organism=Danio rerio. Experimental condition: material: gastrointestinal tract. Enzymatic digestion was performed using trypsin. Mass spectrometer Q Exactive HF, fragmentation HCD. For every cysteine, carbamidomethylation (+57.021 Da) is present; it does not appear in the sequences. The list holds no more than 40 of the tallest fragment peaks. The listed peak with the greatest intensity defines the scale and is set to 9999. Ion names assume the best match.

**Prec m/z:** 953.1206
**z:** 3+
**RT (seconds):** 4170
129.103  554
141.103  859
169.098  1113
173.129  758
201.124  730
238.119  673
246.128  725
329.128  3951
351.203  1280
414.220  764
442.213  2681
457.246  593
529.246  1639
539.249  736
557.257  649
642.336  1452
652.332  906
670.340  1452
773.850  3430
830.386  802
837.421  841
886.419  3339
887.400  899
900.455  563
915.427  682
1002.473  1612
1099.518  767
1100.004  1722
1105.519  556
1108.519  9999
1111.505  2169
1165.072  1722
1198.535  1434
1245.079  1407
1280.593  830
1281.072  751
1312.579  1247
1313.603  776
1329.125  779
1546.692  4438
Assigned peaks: y9 = 1111.51 | y10 = 1198.54 | y11 = 1312.58 | y13 = 1546.69 | y13²⁺ = 773.85 | y14²⁺ = 830.39 | y20²⁺ = 1108.52 | y22²⁺ = 1245.08 | y23²⁺ = 1280.59 | y24²⁺ = 1329.13 | y24³⁺ = 886.42 | y25³⁺ = 915.43 | b2 = 201.12 | b5 = 529.25 | b6 = 642.34 | b19²⁺ = 1002.47 | b24²⁺ = 1313.60 | y20-H2O²⁺ = 1099.52 | y20-NH3²⁺ = 1100.00 | b4-H2O = 351.20 | a2 = 173.13 | internal PA-CO = 141.10 | internal PA = 169.10 | internal PAC = 329.13 | internal PACL = 442.21 | internal PDSGSI = 557.26
Candidate peptides: {"ISPACLPDSGSILPHNSPCYVTGW[Oxidation]GR": "doubtful, 25%", "ISPACLPDSGSILPHNSP[Oxidation]CYVTGWGR": "doubtful, 10%"}
Neutral mass: 2856.340 Da